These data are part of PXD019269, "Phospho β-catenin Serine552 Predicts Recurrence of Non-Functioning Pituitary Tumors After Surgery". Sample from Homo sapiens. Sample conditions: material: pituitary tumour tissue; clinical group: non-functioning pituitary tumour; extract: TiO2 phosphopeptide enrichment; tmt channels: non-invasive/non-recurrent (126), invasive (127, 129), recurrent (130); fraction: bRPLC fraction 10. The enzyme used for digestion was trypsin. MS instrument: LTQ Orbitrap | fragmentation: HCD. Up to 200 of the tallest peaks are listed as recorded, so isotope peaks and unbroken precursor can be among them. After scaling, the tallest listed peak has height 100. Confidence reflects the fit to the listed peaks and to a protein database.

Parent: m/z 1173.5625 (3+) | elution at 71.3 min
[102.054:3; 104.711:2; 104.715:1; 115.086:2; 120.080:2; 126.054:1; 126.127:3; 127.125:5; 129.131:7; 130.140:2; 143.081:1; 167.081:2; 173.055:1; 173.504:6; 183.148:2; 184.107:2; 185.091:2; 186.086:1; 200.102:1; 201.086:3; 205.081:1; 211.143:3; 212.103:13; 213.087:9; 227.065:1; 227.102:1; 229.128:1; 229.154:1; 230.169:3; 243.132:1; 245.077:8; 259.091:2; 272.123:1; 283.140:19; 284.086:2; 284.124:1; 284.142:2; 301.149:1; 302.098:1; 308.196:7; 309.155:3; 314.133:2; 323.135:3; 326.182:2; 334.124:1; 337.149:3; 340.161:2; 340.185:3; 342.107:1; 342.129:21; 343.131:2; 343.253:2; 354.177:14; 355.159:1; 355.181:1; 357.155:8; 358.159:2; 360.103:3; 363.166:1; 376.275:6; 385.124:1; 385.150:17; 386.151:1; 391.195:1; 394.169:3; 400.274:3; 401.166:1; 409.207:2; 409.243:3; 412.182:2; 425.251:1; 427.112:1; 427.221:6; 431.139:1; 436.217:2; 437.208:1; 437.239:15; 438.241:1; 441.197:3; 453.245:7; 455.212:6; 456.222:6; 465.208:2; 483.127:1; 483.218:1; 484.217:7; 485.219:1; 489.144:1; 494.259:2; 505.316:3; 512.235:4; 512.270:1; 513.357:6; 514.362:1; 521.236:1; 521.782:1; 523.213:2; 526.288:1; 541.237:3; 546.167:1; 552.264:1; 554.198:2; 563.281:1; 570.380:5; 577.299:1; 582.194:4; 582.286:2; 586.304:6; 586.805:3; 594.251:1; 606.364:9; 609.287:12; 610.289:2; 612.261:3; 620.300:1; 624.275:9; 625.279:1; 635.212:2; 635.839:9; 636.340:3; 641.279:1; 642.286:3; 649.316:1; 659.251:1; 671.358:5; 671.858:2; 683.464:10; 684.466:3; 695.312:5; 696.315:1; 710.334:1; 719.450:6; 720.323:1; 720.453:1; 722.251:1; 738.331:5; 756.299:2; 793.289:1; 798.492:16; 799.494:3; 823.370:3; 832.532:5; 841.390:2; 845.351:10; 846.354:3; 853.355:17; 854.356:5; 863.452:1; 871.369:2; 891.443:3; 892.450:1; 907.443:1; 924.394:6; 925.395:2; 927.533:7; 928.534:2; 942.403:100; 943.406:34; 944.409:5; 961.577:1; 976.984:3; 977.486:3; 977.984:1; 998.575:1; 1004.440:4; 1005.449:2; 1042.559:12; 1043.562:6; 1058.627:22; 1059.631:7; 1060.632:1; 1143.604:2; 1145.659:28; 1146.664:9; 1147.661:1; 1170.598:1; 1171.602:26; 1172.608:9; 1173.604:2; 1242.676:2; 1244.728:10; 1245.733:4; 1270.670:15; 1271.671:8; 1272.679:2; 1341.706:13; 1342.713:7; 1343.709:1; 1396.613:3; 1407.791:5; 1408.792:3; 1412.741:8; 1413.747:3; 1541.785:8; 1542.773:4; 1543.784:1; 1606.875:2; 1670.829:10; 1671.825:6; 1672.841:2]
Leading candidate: [TMT6plex]-LGLGIDEDEVAAEEPNAAVPDEIPPLEGDEDA
Match confidence: firm, 99%
PTMs: a TMT 6/10/11-plex tag on the N-terminus; Calculated mass: 3517.6675 Da; Error: -0.5 ppm; Protein match: Heat shock protein HSP 90-beta (HSP90AB1, P08238); Observed mass: 3517.666 Da; Residues whose order the peaks leave open: P15-V19, P20-I23, P25-L26, E27-D29, D31-A32
Fragment ions: 102.054 imm. E, 126.127 reporter, 127.125 reporter, 129.131 reporter, 130.140 reporter, 205.081 y2, 230.169 tag ion, 272.123 internal AAE, 283.140 internal PNA, 284.086 internal EGD-H2O, 284.142 internal PNA iso1, 302.098 internal EGD, 308.196 internal IPP, 334.124 y3, 340.185 internal EIP, 342.129 internal PDE, 343.131 internal PDE iso1, 343.253 b1, 354.177 internal PNAA, 355.181 internal PNAA iso1, 358.159 internal IDE, 360.103 internal DED, 400.274 b2, 401.166 internal AAEE, 412.182 internal EPNA, 431.139 y4-H2O, 437.239 internal EIPP, 438.241 internal EIPP iso1, 441.197 internal VPDE, 453.245 internal PNAAV, 455.212 internal PDEI, 489.144 internal DEDE, 494.259 internal PPLEG, 512.235 internal PLEGD, 513.357 b3, 514.362 b3 iso1, 552.264 internal PDEIP, 570.380 b4, 609.287 internal PPLEGD, 610.289 internal PPLEGD iso1, 635.212 y6, 641.279 internal PLEGDE, 649.316 internal PDEIPP, 683.464 b5, 684.466 b5 iso1, 798.492 b6, 799.494 b6 iso1, 845.351 y8, 846.354 y8 iso1, 924.394 y9-H2O, 925.395 y9-H2O iso1, 927.533 b7, 928.534 b7 iso1, 942.403 y9, 943.406 y9 iso1, 944.409 y9 iso2, 1042.559 b8, 1043.562 b8 iso1, 1143.604 a9, 1171.602 b9, 1172.608 b9 iso1, 1173.604 b9 iso2, 1242.676 a10, 1270.670 b10, 1271.671 b10 iso1, 1272.679 b10 iso2, 1341.706 b11, 1342.713 b11 iso1, 1343.709 b11 iso2, 1396.613 y13, 1412.741 b12, 1413.747 b12 iso1, 1541.785 b13, 1670.829 b14, 1671.825 b14 iso1, 1672.841 b14 iso2